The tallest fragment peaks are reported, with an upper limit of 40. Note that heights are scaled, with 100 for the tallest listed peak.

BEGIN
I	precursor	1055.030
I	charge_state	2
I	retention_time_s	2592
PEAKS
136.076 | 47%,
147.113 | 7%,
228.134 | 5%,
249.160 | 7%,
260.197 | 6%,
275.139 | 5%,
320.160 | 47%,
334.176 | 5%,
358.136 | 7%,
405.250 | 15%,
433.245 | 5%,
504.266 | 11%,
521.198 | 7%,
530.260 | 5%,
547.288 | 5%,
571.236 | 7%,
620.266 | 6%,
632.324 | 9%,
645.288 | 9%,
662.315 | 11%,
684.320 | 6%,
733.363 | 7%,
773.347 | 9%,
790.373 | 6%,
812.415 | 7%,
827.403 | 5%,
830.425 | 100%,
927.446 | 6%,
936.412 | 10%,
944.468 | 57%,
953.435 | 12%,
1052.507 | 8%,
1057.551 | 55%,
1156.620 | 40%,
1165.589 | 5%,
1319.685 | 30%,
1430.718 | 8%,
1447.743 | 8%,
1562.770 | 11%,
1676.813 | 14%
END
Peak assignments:
mz,ion
136.076,immonium Y
147.113,y1
228.134,int(IN)
260.197,y2
320.160,b3
334.176,int(GYI)
358.136,int(NDQ)
405.250,a4
433.245,b4
504.266,y4
521.198,int(NDQY)
530.260,b5-NH3
547.288,b5
571.236,int(PTQDE)
632.324,y5
645.288,b6-NH3
662.315,b6
684.320,int(PTQDEL)
773.347,b7-NH3
790.373,b7
812.415,y7-H2O
830.425,y7
927.446,y8-NH3
936.412,b8-NH3
944.468,y8
953.435,b8
1052.507,b9
1057.551,y9
1156.620,y10
1165.589,b10
1319.685,y11
1430.718,y12-NH3
1447.743,y12
1562.770,y13
1676.813,y14
Call: VGYINDQYVLNPTQDELK - almost certain, 99%
Mods: none
Calculated mass: 2108.0426 Da
Matched intensity: 95%
Observed mass: 2108.045 Da
Order taken from the database: V1-Y3, P12-T13, D15-E16

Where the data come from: enzyme=trypsin. MS instrument: Orbitrap Exploris 480 | fragmentation: HCD.